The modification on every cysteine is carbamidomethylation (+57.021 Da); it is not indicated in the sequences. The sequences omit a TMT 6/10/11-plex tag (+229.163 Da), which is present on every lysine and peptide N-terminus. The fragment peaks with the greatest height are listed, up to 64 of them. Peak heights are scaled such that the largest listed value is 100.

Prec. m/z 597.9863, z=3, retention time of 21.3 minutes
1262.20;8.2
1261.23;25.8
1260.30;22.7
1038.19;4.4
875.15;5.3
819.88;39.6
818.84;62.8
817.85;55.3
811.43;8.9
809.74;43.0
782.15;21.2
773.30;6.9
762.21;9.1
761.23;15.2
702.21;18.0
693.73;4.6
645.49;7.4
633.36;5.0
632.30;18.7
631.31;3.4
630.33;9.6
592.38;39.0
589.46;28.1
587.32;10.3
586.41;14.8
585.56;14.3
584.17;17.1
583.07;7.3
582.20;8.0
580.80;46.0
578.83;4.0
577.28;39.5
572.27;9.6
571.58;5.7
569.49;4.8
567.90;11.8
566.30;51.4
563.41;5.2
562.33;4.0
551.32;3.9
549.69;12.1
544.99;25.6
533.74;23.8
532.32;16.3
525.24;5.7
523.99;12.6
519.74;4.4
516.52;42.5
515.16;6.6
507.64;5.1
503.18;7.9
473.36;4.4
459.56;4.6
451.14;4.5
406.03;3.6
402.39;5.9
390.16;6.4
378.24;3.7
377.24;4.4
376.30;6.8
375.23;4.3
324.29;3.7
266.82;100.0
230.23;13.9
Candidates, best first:
- CLEENNGVDKR, 0.85
- CIEENNGVDKR, 0.10
Chemical formula: C68[13C]8H128N20[15N]2O25S
Monoisotopic mass: 1790.9351 Da
Precursor mass error: +1.1 ppm
Bond coverage: 10 of 10
Peak assignments under the best match: 266.82 is y2 2+ | 580.80 is y8 2+ | 809.74 is b10 2+ | 516.52 is y7 2+ | 1260.30 is b9 | 632.30 is b3 | 702.21 is y10 2+ | 532.32 is y2 | 761.23 is b4 | 523.99 is b7 2+ | 630.33 is y3-NH3 | 572.27 is y8-NH3 2+ or y8-H2O 2+ | 762.21 is b4 isotope | 503.18 is b2 | 645.49 is y9 2+ | 390.16 is b1 | 402.39 is y5 2+ | 875.15 is b5 | 633.36 is b3 isotope | 324.29 is y3 2+ | 631.31 is y3-NH3 isotope

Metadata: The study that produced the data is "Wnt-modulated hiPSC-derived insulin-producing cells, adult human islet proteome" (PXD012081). Biological source: Homo sapiens. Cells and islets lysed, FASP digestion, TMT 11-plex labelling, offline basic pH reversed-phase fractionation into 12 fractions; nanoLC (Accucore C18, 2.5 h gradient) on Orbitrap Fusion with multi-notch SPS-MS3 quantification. Sample conditions: run type: fraction series; material: hiPSC-derived pancreatic endocrine cells and adult pancreatic islets (mixed in TMT pool); extract: basic pH reversed-phase peptide fraction. Digestion protease: trypsin. Mass spectrometer: Orbitrap Fusion. Fragmentation method: CID. Low-resolution MS/MS; allow 0.5 m/z on fragment masses.